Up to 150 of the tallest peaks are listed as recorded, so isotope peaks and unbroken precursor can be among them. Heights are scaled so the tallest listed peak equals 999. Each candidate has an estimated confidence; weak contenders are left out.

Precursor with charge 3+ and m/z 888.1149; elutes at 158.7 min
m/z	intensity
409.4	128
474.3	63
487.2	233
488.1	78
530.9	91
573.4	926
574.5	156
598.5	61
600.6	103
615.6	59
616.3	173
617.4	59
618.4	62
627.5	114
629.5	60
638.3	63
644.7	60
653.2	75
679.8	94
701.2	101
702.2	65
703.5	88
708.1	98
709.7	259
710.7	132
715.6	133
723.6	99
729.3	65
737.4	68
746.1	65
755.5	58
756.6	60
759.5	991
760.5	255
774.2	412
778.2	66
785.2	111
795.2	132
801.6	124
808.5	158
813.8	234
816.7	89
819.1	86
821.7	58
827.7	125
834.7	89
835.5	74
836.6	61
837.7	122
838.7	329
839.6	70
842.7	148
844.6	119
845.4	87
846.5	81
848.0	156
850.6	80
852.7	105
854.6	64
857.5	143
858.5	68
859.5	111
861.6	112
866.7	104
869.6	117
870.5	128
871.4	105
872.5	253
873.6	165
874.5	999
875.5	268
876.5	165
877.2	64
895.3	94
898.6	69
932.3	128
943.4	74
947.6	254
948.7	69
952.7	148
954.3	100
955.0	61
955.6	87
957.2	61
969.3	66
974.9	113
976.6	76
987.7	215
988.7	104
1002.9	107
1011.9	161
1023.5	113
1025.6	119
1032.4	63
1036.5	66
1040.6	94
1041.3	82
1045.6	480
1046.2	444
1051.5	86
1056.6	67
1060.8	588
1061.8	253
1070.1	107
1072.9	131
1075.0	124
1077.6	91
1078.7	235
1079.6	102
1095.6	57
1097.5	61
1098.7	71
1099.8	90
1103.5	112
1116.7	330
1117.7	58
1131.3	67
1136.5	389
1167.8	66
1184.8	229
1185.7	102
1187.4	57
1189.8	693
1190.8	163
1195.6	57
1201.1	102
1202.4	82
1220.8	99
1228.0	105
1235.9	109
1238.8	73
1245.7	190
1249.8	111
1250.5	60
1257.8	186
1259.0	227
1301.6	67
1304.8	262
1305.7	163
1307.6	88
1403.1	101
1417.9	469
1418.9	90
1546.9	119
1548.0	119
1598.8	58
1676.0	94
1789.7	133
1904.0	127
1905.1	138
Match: [Carbamyl]-ITAYADRLLEDLEELDWPESIK [leaning]
Annotated peaks: [(530.9, "b(9)++"), (573.4, "y(5)"), (574.5, "y(5) 13C"), (653.2, "b(11)++"), (709.7, "b(12)++"), (737.4, "y(12)++"), (759.5, "y(6)"), (760.5, "y(6) 13C"), (774.2, "b(13)++"), (838.7, "b(14)++"), (857.5, "y(7)-NH3"), (874.5, "y(7)"), (875.5, "y(7) 13C"), (895.3, "b(15)++"), (947.6, "b(8)"), (948.7, "b(8) 13C"), (952.7, "b(16)++"), (987.7, "y(8)"), (988.7, "y(8) 13C"), (1045.6, "b(17)++"), (1060.8, "b(9)"), (1061.8, "b(9) 13C"), (1098.7, "y(9)-H2O"), (1116.7, "y(9)"), (1117.7, "y(9) 13C"), (1167.8, "y(19)++"), (1189.8, "b(10)"), (1190.8, "b(10) 13C"), (1202.4, "b(20)++"), (1245.7, "y(10)"), (1259.0, "b(21)++"), (1304.8, "b(11)"), (1305.7, "b(11) 13C"), (1417.9, "b(12)"), (1418.9, "b(12) 13C"), (1546.9, "b(13)"), (1548.0, "b(13) 13C"), (1676.0, "b(14)"), (1904.0, "b(16)"), (1905.1, "b(16) 13C")]

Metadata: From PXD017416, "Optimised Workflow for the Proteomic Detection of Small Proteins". The sample analysed here came from Bacillus subtilis subsp. subtilis str. 168. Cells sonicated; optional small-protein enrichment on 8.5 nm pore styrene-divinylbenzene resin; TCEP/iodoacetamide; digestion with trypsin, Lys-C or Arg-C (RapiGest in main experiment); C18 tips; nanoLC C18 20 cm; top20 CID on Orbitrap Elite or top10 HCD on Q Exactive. Recorded for this sample: strain: 168 trp+; material: cells; extract: Lys-C digest; method: LTQ Orbitrap Elite, CID. Enzymatic digestion was performed using trypsin. Fragmentation: CID. Fragment masses are of low resolution, good to about 0.5 m/z.